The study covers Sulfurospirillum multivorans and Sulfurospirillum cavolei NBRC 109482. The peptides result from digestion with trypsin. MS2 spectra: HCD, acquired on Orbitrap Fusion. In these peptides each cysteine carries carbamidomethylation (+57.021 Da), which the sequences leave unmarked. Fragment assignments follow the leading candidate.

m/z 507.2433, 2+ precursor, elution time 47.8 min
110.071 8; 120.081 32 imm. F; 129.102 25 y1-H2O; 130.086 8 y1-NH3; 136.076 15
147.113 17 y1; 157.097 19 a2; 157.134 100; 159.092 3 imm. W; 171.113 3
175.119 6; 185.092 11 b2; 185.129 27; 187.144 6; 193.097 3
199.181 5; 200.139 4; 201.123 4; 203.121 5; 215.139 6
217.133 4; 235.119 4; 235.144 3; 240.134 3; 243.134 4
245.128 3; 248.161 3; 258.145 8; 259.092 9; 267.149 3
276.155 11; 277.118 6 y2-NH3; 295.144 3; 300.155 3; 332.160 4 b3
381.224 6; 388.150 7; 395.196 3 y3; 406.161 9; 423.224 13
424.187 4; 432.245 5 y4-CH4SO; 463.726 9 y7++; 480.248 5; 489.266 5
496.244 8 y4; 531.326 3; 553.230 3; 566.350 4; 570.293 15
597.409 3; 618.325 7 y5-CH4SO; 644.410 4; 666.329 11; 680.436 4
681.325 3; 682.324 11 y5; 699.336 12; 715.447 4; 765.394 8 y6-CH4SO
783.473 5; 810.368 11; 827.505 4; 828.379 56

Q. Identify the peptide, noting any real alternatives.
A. SPFWTTM[Oxidation]K
Certainty: 99%